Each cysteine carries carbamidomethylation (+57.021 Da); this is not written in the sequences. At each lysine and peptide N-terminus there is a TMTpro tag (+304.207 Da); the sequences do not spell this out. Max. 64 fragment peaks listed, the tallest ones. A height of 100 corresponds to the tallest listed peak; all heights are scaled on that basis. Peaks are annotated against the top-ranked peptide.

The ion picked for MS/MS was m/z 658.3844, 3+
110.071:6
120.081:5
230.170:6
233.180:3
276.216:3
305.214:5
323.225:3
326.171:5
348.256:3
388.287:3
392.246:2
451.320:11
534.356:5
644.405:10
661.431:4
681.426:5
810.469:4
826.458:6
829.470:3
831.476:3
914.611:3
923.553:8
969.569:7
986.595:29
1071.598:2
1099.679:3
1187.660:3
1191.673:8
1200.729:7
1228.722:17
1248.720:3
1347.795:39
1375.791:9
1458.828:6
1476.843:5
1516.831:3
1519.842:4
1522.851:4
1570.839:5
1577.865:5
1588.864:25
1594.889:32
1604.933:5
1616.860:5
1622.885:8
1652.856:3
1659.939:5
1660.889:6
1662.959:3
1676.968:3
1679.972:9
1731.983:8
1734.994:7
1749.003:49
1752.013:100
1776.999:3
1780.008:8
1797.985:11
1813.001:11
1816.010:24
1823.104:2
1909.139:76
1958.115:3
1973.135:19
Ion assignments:
120.081 imm. F
305.214 cleaved tag
392.246 b1
451.320 y1
534.356 y2-CH4SO
644.405 b3-NH3
661.431 b3
681.426 y3-CH4SO
810.469 y4-CH4SO
923.553 y5-CH4SO
969.569 b6-NH3
986.595 b6
1099.679 b7
1200.729 a8
1228.722 b8
1248.720 y8-CH4SO
1347.795 a9
1375.791 b9
1458.828 b10-CH4SO
1973.135 precursor
Putative IDs:
- SLRPLDIEFM(+15.99)K [0.80]
- SLRPLDLEFM(+15.99)K [0.10]

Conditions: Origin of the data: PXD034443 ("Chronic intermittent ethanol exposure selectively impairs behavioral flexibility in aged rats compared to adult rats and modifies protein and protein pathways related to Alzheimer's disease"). organism=Rattus norvegicus. Conditions of this sample: material: hippocampus; time: aged (70 weeks old at start); tmt mix: ethanol gavage and water gavage rats; fraction: 11. The proteins were cleaved with trypsin. The instrument was Q Exactive HF.